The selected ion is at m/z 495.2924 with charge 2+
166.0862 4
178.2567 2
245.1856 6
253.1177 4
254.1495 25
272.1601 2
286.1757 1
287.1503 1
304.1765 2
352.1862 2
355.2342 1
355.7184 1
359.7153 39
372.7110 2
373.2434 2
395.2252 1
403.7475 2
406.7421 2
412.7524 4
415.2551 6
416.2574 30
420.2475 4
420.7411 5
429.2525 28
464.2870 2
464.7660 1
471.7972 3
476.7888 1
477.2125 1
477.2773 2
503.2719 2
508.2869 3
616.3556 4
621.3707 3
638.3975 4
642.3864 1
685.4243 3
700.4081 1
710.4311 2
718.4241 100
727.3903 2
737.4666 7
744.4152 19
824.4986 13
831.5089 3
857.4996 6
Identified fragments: y1 166.09, y2 253.12, b3-H2O 254.15, b3 272.16, y3 352.19, y6++ 359.72, b8-H2O++ 403.75, b8++ 412.75, y7++ 416.26, b5-H2O 464.29, y4 508.29, y5 621.37, b6 638.40, y6-H2O 700.41, y6 718.42, b7 737.47, b8 824.50, y7 831.51
Leading candidate: ASLPLRVSF
Est. probability: 99%
Formula: C46H76N12O12; Mass error: -0.3 ppm; Matched intensity: 69%; Bonds covered: 7 of 8; From protein: Putative lipid scramblase CLPTM1 (CLPTM1, O96005); Location: 299-307; Precursor neutral mass: 988.570 Da; Residues the ladder does not order: A1-S2

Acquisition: The sample was prepared from Homo sapiens. Sample conditions: material: brain tumor tissue; clinical group: medulloblastoma; extract: HLA class I immunoprecipitation (W6/32). The peptides went into the measurement without being digested by a protease. Acquisition: CID on Orbitrap Fusion Lumos.